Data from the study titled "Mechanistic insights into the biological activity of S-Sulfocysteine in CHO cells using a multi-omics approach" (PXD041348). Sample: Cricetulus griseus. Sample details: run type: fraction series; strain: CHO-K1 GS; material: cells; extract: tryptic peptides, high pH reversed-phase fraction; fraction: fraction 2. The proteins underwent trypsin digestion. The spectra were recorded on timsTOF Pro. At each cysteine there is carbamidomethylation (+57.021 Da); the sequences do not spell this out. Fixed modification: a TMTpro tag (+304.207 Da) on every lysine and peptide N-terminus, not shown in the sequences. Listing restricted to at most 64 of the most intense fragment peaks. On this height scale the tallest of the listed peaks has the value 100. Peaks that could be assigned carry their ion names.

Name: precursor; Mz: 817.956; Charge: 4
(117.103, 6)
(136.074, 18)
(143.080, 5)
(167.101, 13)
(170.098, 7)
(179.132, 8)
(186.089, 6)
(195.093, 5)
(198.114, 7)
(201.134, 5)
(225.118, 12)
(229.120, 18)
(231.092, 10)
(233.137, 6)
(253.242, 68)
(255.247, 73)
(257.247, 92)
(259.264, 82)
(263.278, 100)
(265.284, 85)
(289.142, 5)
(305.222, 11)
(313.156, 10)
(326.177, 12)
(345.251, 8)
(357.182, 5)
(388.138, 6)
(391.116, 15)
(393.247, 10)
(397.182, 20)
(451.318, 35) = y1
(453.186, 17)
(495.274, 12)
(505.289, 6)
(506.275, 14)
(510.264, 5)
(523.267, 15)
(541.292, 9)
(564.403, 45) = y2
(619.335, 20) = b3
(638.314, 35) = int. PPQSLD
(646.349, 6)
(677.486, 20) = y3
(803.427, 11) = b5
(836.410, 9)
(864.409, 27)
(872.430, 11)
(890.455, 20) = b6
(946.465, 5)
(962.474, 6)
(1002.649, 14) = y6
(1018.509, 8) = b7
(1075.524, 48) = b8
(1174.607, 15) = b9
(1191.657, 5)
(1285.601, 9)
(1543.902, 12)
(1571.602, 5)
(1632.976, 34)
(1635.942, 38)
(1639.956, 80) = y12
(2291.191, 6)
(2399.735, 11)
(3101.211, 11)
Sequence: QEGPSSQGVQLDVPPQSLDPEVLLK
Est. probability: 0.90
Modifications: only the fixed ones
Formula: C132[13C]14H240N32[15N]4O47
Monoisotopic mass: 3267.7848 Da
Cleavages seen: 11 of 24
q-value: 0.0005
Neutral mass: 3267.795 Da
Residues whose order the peaks leave open: Q1-G3, P4-S5, Q10-V13, P14-D19, P20-V22